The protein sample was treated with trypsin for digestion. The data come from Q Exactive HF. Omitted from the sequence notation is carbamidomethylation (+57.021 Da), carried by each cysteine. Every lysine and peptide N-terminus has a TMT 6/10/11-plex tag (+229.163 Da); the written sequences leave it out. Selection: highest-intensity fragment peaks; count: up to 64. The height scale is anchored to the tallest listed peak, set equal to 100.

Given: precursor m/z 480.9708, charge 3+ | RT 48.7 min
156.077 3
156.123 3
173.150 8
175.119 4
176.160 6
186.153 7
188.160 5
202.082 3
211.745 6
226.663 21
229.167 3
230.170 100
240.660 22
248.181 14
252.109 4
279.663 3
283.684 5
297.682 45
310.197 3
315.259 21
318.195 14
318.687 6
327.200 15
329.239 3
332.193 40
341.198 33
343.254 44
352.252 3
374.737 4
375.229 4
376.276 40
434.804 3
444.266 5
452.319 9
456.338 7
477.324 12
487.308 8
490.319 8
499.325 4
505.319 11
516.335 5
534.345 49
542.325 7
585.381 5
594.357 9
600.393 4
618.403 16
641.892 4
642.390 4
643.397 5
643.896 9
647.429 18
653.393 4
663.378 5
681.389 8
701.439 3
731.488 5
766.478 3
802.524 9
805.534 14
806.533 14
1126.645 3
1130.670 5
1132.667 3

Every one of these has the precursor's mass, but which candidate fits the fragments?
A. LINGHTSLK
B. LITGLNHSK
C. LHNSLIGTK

C, that is, LHNSLIGTK. Counting the matched b and y ions gives 3 for A, 3 for B and 10 for C.

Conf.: 0.99
Peak identities:
376.276: y1
477.324: y2
534.345: y3
647.429: y4
343.254: b1
240.660: b2(2+)
594.357: b3
297.682: b3(2+)
681.389: b4
341.198: b4(2+)
516.335: y3-H2O
663.378: b4-H2O
332.193: b4-H2O(2+)
315.259: a1
452.319: a2
653.393: a4
202.082: internal NS
252.109: internal HN
230.170: intact tag